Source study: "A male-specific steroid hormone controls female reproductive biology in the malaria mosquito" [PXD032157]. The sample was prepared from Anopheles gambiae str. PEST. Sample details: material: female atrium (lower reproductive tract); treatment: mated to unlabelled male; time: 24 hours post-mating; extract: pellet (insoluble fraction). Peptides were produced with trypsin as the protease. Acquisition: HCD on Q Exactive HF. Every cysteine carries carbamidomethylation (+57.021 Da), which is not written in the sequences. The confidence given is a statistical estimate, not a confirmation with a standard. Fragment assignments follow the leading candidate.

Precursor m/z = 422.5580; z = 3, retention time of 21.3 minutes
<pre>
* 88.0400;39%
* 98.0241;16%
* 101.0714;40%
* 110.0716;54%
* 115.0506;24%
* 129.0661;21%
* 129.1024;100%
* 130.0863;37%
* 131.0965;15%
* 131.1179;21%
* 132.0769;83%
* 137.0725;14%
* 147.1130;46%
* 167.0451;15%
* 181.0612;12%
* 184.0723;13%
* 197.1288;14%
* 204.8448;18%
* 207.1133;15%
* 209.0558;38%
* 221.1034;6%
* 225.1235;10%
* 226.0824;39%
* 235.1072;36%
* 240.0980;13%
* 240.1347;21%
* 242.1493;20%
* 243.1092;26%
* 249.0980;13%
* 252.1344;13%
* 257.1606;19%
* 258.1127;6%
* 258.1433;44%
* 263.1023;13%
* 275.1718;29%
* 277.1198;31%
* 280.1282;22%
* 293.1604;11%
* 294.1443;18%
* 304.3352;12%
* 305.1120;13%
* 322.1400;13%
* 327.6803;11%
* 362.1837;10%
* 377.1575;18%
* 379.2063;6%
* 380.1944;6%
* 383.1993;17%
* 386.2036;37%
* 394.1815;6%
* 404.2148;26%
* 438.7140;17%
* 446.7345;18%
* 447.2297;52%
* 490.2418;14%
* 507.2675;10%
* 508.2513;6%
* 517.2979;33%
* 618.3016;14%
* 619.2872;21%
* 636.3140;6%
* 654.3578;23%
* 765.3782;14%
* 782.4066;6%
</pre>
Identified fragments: 147.1130 -> y1, 275.1718 -> y2, 404.2148 -> y3, 517.2979 -> y4, 654.3578 -> y5, 327.6803 -> y5^2+, 243.1092 -> b2, 129.1024 -> y1-H2O, 130.0863 -> y1-NH3, 257.1606 -> y2-H2O, 258.1433 -> y2-NH3, 386.2036 -> y3-H2O, 383.1993 -> y6-NH3^2+, 446.7345 -> y7-H2O^2+, 447.2297 -> y7-NH3^2+, 226.0824 -> b2-NH3, 362.1837 -> internal-HIE-H2O, 379.2063 -> internal-QHI, 380.1944 -> internal-HIE, 394.1815 -> internal-QQH, 507.2675 -> internal-LQQH, 508.2513 -> internal-QHIE, 101.0714 -> immonium Q, 110.0716 -> immonium H
Call: NQLQQHIEQK, very strong, 99%
Modified residues: none
Share of listed intensity explained: 48%
Cleavages seen: 6 of 9
Neutral mass: 1264.652 Da